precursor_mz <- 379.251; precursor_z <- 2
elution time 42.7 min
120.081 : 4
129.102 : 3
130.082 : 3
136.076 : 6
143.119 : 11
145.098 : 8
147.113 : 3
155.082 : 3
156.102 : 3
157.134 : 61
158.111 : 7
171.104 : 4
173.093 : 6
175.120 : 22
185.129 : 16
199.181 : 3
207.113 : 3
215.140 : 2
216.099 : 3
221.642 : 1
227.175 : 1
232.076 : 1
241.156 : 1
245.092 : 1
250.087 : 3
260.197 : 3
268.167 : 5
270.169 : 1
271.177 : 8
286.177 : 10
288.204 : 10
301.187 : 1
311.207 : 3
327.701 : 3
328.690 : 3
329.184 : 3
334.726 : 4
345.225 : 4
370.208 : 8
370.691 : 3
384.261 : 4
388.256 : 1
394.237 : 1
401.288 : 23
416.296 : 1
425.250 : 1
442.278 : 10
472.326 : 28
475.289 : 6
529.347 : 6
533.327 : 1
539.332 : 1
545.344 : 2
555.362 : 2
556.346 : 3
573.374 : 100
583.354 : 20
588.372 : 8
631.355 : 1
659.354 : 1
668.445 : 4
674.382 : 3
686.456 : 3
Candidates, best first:
  ALTALIR [0.99]
Elemental formula: C34H64N10O9; Theoretical neutral mass: 756.4858 Da; Share of listed intensity explained: 68%; Bond coverage: 6 of 6; Measured neutral mass: 756.487 Da; Residues whose order the peaks leave open: none
Fragment annotation:
145.098 → internal TA-CO
155.082 → internal TA-H2O
157.134 → a2
173.093 → internal TA
175.120 → y1
185.129 → b2
199.181 → internal LI-CO
215.140 → internal LT
227.175 → internal LI
268.167 → b3-H2O
271.177 → y2-NH3
286.177 → b3
288.204 → y2
334.726 → y6-H2O²⁺
384.261 → y3-NH3
401.288 → y3
472.326 → y4
555.362 → y5-H2O
556.346 → y5-NH3
573.374 → y5
668.445 → y6-H2O
686.456 → y6

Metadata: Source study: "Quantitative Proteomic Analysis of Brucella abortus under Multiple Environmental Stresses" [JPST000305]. The biological material was derived from Brucella abortus. Proteolysis: trypsin. The instrument was Q Exactive.